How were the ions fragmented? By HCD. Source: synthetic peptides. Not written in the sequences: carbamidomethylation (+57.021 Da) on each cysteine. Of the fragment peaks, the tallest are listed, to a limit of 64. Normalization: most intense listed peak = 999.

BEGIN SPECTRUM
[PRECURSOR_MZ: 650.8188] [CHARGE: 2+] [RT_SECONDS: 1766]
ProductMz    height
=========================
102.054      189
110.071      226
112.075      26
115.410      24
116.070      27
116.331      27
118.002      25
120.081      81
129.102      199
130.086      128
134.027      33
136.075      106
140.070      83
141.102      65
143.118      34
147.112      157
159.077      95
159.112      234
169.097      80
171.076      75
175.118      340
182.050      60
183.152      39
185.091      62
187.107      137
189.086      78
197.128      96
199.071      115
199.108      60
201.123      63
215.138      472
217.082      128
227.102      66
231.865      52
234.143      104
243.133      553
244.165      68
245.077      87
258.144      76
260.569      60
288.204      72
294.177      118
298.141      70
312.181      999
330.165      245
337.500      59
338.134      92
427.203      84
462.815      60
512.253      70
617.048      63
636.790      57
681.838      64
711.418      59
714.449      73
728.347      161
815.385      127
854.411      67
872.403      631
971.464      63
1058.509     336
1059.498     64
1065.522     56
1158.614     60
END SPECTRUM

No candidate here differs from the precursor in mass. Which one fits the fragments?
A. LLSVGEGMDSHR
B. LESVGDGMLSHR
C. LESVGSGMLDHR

LESVGSGMLDHR, choice C.

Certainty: 99%
Identified fragments: 175.12: y1, 312.18: y2, 427.20: y3, 728.35: y6, 815.39: y7, 872.40: y8, 971.46: y9, 1058.51: y10, 243.13: b2, 330.17: b3, 215.14: a2, 159.11: internal SV-CO, 169.10: internal SV-H2O, 187.11: internal SV, 189.09: internal ES-CO, 199.07: internal ES-H2O, 217.08: internal ES, 102.05: imm. E, 110.07: imm. H